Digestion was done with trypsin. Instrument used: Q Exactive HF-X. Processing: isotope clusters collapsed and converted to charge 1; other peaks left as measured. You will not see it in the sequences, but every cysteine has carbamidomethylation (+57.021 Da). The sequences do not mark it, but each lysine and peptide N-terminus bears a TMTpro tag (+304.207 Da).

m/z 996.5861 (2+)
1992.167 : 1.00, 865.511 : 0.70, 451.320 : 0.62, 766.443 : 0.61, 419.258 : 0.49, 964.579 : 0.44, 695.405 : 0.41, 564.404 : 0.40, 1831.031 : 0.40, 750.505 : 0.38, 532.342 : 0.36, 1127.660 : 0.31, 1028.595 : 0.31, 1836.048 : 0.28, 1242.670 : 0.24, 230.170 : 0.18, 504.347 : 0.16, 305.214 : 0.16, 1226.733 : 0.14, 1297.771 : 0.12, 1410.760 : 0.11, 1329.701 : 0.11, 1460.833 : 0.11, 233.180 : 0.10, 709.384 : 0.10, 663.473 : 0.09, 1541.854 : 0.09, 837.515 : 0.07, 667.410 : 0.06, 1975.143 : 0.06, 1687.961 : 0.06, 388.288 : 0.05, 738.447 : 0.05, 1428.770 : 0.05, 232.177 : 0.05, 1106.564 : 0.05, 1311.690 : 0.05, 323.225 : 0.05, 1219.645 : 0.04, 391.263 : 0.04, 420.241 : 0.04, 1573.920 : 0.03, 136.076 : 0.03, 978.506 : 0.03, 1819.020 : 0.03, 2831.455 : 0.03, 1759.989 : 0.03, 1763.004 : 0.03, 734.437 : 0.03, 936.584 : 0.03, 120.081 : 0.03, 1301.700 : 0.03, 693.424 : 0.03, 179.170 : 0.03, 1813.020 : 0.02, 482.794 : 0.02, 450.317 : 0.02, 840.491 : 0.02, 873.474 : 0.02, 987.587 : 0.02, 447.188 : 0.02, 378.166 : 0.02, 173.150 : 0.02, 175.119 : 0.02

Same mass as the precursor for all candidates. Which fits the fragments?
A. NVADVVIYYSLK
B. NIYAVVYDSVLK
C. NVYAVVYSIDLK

B, namely NIYAVVYDSVLK. Tally of matched b and y ions: 6 for A, 19 for B and 6 for C.

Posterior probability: 99%
Annotation: 451.320 -> y1 +K, 564.404 -> y2 +L, 663.473 -> y3 +V, 750.505 -> y4 +S, 1028.595 -> y6 +YD, 1226.733 -> y8 +VV, 1297.771 -> y9 +A, 1460.833 -> y10 +Y, 1573.920 -> y11 +I, 419.258 -> b1 +N, 532.342 -> b2 +I, 695.405 -> b3 +Y, 766.443 -> b4 +A, 865.511 -> b5 +V, 964.579 -> b6 +V, 1242.670 -> b8 +YD, 1329.701 -> b9 +S, 1428.770 -> b10 +V, 1541.854 -> b11 +L, 1311.690 -> b9-H2O, 1410.760 -> b10-H2O, 391.263 -> a1, 504.347 -> a2, 667.410 -> a3, 738.447 -> a4, 837.515 -> a5, 936.584 -> a6, 1301.700 -> a9, 987.587 -> prec-H2O²⁺, 1992.167 -> prec, 378.166 -> internal-VYD, 136.076 -> immonium Y, 305.214 -> whole tag